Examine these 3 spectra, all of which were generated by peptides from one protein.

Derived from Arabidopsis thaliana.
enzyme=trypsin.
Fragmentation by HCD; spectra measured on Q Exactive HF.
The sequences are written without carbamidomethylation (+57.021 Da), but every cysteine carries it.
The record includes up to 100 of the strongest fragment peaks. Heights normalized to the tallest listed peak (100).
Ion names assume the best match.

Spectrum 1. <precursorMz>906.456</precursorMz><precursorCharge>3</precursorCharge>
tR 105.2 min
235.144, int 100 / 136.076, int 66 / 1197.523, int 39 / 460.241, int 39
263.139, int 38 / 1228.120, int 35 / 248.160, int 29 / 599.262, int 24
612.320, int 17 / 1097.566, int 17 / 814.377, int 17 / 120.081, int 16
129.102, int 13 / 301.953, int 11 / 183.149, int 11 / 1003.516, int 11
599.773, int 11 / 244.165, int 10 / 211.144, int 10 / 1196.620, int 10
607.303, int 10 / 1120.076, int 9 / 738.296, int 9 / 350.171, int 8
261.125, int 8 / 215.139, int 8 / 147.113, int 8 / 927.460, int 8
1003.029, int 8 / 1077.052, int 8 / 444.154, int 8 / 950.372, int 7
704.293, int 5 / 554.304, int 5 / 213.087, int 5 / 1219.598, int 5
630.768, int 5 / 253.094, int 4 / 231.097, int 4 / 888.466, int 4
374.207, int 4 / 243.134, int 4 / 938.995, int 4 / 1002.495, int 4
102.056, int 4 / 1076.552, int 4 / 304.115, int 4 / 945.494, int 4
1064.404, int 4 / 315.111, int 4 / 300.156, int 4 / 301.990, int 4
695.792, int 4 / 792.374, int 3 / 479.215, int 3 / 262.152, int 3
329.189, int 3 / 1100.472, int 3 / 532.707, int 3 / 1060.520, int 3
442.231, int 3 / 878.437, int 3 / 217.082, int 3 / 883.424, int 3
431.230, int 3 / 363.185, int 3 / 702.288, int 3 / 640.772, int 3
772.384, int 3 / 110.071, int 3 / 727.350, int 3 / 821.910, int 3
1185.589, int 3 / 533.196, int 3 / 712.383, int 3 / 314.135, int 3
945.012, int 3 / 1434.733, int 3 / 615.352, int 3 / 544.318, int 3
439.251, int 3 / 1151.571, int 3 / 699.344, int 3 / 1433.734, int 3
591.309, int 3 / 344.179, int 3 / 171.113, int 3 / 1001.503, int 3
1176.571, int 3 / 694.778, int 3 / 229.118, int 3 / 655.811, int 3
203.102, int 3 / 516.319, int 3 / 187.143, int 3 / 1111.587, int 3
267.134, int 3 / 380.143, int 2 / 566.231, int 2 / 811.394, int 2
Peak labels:
- 262.152: y2 +SR
- 612.320: y6
- 727.350: y7 +D
- 814.377: y8 +S
- 927.460: y9 +L
- 1097.566: y11 +GL
- 1196.620: y12 +V
- 1003.029: y19^2+
- 1076.552: y20^2+ +F
- 1120.076: y21^2+ +S
- 1228.120: y23^2+ +SE
- 263.139: b2 +YV
- 350.171: b3 +S
- 479.215: b4 +E
- 1151.571: b22-NH3^2+
- 1219.598: b23-H2O^2+
- 235.144: a2
- 171.113: int GL
- 187.143: int TL-CO
- 203.102: int ET-CO
- 213.087: int ET-H2O
- 215.139: int TL
- 217.082: int SE
- 231.097: int ET
- 304.115: int SES
- 102.056: imm(E)
- 110.071: imm(H)
- 120.081: imm(F)
- 136.076: imm(Y)
- 1077.052: y20^2+ iso1
Candidate: YVSESFETNTLHLVGLLSDGGVHSR, 0.99

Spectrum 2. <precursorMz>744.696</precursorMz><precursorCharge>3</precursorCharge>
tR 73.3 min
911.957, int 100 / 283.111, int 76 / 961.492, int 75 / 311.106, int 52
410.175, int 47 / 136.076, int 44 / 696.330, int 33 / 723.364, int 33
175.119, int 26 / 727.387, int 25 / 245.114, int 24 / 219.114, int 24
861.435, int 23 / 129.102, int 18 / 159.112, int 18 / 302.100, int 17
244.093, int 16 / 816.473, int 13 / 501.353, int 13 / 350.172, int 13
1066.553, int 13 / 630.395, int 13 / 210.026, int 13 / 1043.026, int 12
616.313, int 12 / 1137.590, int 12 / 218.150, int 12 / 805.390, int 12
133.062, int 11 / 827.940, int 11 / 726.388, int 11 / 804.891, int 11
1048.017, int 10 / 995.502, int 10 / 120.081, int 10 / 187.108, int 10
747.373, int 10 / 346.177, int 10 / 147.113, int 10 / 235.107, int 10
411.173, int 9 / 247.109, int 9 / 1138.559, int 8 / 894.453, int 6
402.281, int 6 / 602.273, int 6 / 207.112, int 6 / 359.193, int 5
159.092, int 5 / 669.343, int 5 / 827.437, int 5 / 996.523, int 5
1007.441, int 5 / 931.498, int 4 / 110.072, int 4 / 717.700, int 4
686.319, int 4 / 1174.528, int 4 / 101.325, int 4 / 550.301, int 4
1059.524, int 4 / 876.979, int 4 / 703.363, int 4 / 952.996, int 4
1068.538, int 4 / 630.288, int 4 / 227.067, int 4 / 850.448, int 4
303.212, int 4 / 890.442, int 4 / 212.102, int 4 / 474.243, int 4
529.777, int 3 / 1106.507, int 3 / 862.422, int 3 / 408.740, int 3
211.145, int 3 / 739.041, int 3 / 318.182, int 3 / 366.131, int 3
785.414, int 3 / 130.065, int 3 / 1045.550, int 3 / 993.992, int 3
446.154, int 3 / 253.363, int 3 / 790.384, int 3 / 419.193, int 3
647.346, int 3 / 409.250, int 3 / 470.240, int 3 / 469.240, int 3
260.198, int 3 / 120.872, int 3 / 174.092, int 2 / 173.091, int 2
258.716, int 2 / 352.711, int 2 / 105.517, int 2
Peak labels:
- 175.119: y1 +R
- 303.212: y2 +K
- 402.281: y3 +V
- 501.353: y4 +V
- 630.395: y5 +E
- 816.473: y6 +W
- 408.740: y6^2+
- 931.498: y7 +D
- 1045.550: y8 +N
- 747.373: y11^2+ +RYE
- 804.891: y12^2+ +D
- 861.435: y13^2+ +L
- 911.957: y14^2+ +T
- 961.492: y15^2+ +V
- 1043.026: y16^2+ +Y
- 311.106: b2 +M[+15.9949]Y
- 410.175: b3 +V
- 247.109: b2-CH4SO
- 346.177: b3-CH4SO
- 283.111: a2
- 723.364: precursor-CH4SO^3+
- 244.093: int EN
- 136.076: imm(Y)
- 159.092: imm(W)
- 805.390: y12^2+ iso1
Candidate: M[+15.9949]YVTLDRYENDWEVVKR, 0.99

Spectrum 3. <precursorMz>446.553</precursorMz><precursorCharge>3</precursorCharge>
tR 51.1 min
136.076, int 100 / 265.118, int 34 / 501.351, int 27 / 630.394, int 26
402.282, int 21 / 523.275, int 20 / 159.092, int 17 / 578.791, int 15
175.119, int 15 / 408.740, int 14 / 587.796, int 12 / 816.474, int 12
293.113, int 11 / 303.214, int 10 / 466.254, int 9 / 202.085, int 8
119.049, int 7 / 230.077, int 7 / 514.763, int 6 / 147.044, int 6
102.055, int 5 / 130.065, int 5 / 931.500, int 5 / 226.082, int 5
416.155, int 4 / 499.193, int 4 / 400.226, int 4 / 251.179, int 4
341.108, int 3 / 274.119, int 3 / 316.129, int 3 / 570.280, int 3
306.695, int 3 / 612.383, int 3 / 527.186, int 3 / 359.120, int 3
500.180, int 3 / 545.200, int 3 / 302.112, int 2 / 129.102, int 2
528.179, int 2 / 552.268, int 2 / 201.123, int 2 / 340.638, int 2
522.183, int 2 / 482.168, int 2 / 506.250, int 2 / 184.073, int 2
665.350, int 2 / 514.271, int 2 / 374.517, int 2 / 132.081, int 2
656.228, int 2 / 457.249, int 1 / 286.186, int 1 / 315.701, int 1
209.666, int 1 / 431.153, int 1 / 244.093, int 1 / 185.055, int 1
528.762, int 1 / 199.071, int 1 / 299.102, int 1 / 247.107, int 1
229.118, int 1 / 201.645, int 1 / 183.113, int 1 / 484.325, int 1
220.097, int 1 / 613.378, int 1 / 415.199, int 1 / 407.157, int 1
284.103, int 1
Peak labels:
- 175.119: y1 +R
- 303.214: y2 +K
- 402.282: y3 +V
- 201.645: y3^2+
- 501.351: y4 +V
- 251.179: y4^2+
- 630.394: y5 +E
- 315.701: y5^2+
- 816.474: y6 +W
- 408.740: y6^2+
- 931.500: y7 +D
- 466.254: y7^2+
- 523.275: y8^2+ +N
- 587.796: y9^2+ +E
- 293.113: b2 +YE
- 407.157: b3 +N
- 522.183: b4 +D
- 286.186: y2-NH3
- 484.325: y4-NH3
- 612.383: y5-H2O
- 306.695: y5-H2O^2+
- 400.226: y6-NH3^2+
- 457.249: y7-H2O^2+
- 514.271: y8-H2O^2+
- 514.763: y8-NH3^2+
- 578.791: y9-H2O^2+
- 265.118: a2
- 201.123: int EV-CO
- 226.082: int EN-H2O
- 229.118: int EV
- 230.077: int ND
- 244.093: int EN
- 274.119: int DW-CO
- 302.112: int DW
- 316.129: int WE
- 341.108: int END-H2O
- 359.120: int END
- 415.199: int WEV
- 416.155: int NDW
- 431.153: int DWE
- 545.200: int ENDW
- 102.055: imm(E)
- 136.076: imm(Y)
- 159.092: imm(W)
Candidate: YENDWEVVKR, 0.99

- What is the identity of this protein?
  2,3-bisphosphoglycerate-independent phosphoglycerate mutase 1 (PGM1, O04499).

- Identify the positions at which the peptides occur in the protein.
  YVSESFETNTLHLVGLLSDGGVHSR (117-141), MYVTLDRYENDWEVVKR (206-222), YENDWEVVKR (213-222).

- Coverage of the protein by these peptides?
  8% (42 of 557 residues).